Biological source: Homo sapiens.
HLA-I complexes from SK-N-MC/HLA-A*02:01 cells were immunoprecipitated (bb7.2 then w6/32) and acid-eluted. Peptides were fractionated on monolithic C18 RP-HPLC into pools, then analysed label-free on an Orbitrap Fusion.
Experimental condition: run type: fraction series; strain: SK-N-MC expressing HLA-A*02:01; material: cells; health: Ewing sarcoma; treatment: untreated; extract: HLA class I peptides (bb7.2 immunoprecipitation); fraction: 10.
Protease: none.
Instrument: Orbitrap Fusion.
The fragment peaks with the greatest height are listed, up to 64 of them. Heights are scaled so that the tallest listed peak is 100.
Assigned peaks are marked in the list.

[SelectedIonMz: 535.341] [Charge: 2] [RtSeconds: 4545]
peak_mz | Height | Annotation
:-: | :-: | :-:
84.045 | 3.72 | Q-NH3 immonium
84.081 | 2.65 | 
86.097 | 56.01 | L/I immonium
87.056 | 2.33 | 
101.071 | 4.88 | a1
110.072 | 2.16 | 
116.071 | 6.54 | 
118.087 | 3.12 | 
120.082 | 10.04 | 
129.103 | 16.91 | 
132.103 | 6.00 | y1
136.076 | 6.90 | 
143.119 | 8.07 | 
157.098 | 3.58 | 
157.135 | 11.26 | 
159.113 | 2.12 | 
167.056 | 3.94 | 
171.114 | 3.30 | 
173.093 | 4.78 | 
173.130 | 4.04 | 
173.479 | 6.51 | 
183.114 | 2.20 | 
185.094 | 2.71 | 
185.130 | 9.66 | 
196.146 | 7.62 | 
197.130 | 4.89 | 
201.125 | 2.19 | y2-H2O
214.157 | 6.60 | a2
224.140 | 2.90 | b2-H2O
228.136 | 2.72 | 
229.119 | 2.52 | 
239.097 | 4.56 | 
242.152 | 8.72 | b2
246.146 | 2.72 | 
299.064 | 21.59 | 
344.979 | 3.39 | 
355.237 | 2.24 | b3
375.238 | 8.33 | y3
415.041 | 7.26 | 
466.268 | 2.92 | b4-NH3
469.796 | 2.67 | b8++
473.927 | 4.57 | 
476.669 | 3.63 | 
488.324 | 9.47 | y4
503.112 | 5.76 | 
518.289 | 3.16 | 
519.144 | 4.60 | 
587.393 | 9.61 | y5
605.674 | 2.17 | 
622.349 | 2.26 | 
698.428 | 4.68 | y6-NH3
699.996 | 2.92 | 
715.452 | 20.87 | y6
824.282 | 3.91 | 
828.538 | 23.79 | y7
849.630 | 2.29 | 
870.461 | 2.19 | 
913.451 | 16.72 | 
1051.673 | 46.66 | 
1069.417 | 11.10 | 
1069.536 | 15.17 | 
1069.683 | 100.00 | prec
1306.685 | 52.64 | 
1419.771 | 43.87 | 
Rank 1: QLIQVIRSI, firm, 99%
Theoretical neutral mass: 1068.6655 Da
Bond coverage: 6 of 8
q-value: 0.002
From protein: Cleavage and polyadenylation specificity factor subunit 7 (CPSF7, Q8N684)
Residues: 97-105
Taxon: Homo sapiens